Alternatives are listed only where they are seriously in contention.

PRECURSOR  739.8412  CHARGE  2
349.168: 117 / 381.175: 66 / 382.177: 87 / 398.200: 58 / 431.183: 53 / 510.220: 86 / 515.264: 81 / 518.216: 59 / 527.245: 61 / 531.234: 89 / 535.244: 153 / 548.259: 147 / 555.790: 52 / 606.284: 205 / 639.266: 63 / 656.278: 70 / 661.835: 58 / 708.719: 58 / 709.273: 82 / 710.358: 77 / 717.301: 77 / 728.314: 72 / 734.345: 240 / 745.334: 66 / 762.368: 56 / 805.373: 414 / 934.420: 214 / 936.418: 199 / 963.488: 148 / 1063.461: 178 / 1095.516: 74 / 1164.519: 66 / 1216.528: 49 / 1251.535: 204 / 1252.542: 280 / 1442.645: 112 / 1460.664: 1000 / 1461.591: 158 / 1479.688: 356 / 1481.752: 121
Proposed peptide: QVSTEEAQAWC[+71.0371]R (very high)
Molecular formula: C61H95N19O22S
Theoretical neutral mass: 1477.6620 Da
Precursor mass error: +4.0 ppm
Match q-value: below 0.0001
Source protein: Ras-related protein Rab-9A (RAB9A, P51151)
Location: 132-143
Precursor neutral mass: 1477.668 Da
Order not shown by the fragments: Q1-V2, C11-R12
Assigned peaks:
349.168: 117 [y2] / 381.175: 66 [none] / 382.177: 87 [none] / 398.200: 58 [b4-H2O] / 431.183: 53 [none] / 510.220: 86 [none] / 515.264: 81 [none] / 518.216: 59 [y3-NH3] / 527.245: 61 [b5-H2O] / 531.234: 89 [none] / 535.244: 153 [y3] / 548.259: 147 [none] / 555.790: 52 [none] / 606.284: 205 [y4] / 639.266: 63 [none] / 656.278: 70 [b6-H2O] / 661.835: 58 [none] / 708.719: 58 [none] / 709.273: 82 [none] / 710.358: 77 [none] / 717.301: 77 [y5-NH3] / 728.314: 72 [b7-NH3] / 734.345: 240 [y5] / 745.334: 66 [b7] / 762.368: 56 [none] / 805.373: 414 [y6] / 934.420: 214 [y7] / 936.418: 199 [none] / 963.488: 148 [none] / 1063.461: 178 [y8] / 1095.516: 74 [none] / 1164.519: 66 [y9] / 1216.528: 49 [none] / 1251.535: 204 [y10] / 1252.542: 280 [y10 M+1] / 1442.645: 112 [none] / 1460.664: 1000 [none] / 1461.591: 158 [none] / 1479.688: 356 [none] / 1481.752: 121 [none]

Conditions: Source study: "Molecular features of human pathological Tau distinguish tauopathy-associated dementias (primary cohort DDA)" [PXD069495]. The material is from Homo sapiens. The sample: material: cerebral cortex; clinical group: Alzheimer disease; extract: sarkosyl-insoluble fraction. The protease here was trypsin. The measurements were made on timsTOF Pro.